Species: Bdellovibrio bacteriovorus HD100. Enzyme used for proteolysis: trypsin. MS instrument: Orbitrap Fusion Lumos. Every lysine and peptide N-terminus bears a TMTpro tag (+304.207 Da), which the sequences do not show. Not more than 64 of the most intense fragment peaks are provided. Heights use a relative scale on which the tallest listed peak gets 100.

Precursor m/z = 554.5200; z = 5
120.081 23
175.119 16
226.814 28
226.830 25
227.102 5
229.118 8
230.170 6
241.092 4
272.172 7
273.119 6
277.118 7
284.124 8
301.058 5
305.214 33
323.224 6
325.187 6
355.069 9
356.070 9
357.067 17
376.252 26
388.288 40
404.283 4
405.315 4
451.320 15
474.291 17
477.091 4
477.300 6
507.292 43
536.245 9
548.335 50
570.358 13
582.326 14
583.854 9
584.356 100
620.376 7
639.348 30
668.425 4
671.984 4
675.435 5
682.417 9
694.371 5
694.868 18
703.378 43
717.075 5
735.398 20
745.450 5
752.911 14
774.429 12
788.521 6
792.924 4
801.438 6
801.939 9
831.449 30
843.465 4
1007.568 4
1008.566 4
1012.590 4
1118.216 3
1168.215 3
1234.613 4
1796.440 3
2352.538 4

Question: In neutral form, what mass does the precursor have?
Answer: Multiplying (m/z − 1.00728) by 5 gives a neutral mass of 2767.564 Da.

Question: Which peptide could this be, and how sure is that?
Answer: {"AMIDKPVQNSEGWKPR": "confident, 99%"}

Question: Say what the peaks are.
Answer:
y1	175.119
int(ID)	229.118
y2	272.172
cleaved tag	305.214
int(PVQ)	325.187
b1	376.252
y5 2+	474.291
b2	507.292
int(DK)	548.335
y7 2+	582.326
b5 2+	584.356
b3	620.376
y8 2+	639.348
b7 2+	682.417
y9-H2O 2+	694.371
y9-NH3 2+	694.868
y9 2+	703.378
y13 3+	717.075
b4	735.398
y10 2+	752.911
y11-NH3 2+	792.924
y11 2+	801.438
y11 2+ isotope	801.939

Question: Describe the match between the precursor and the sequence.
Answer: The calculated m/z is 554.5198, so the error is +0.4 ppm.

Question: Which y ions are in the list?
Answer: y1, y2, y5, y7, y8, y9, y10, y11 and y13.

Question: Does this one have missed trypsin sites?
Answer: No site was missed.

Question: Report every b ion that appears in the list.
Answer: b1, b2, b3, b4, b5 and b7.